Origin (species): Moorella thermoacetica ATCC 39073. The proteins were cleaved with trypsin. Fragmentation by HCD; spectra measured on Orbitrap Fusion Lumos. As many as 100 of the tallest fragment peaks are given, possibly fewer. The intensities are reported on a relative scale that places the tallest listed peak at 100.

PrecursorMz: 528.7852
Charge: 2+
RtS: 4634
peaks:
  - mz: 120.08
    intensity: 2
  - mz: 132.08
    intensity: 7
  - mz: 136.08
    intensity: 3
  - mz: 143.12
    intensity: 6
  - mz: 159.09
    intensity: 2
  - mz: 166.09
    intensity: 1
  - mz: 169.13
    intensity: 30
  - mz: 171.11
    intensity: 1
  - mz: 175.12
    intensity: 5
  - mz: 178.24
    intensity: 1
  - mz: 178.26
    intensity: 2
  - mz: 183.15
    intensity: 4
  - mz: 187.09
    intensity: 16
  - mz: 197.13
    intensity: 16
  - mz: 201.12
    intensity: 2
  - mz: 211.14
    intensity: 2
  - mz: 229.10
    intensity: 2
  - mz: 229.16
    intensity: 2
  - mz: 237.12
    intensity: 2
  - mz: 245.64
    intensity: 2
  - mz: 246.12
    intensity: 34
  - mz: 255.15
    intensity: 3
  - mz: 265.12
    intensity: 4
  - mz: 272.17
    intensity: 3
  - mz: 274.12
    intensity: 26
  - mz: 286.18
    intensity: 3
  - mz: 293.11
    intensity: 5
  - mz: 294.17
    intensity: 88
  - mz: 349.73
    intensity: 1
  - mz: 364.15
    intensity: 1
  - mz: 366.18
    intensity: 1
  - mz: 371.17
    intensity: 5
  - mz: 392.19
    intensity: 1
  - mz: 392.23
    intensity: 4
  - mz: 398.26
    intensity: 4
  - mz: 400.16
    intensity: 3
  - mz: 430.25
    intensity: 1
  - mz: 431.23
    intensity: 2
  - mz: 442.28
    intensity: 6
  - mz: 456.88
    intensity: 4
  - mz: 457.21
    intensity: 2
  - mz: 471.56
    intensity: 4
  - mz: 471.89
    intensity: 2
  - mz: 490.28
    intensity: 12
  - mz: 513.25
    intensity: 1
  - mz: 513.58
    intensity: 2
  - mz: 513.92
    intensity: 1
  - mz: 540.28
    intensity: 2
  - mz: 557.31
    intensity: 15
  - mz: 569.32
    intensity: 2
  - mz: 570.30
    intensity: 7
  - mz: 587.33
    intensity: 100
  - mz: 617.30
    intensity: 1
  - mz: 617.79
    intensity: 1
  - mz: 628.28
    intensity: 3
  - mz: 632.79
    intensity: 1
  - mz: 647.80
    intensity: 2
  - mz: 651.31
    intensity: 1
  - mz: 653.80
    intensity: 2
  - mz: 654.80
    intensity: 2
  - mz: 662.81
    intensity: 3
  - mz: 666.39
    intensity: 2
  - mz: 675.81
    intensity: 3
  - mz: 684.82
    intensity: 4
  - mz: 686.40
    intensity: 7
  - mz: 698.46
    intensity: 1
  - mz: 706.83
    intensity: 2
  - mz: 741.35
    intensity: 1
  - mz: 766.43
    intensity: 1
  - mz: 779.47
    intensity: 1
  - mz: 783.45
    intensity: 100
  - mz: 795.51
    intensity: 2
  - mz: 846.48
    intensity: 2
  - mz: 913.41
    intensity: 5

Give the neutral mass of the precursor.
1055.556 Da, i.e. (m/z − 1.00728) × 2.

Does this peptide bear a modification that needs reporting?
No, there is none to report.

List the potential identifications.
1. SWPVPPAFR (very high)

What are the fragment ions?
120.08 [imm. F], 159.09 [imm. W], 169.13 [internal-PV-CO], 175.12 [y1+], 197.13 [internal-PV], 245.64 [y4++], 246.12 [a2+], 274.12 [b2+], 294.17 [y5++], 371.17 [b3+], 490.28 [y4+], 570.30 [y5-NH3+], 587.33 [y5+], 686.40 [y6+], 766.43 [y7-NH3+], 783.45 [y7+]

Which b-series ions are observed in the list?
b2 and b3.

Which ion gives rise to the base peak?
The peak at m/z 783.45 is assigned to y7+, which represents the last 7 residues (PVPPAFR), charge 1+.

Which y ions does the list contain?
y1, y4, y5, y6 and y7.

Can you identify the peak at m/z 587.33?
The m/z 587.33 peak is y5+, meaning the last 5 residues (PPAFR), charge 1+.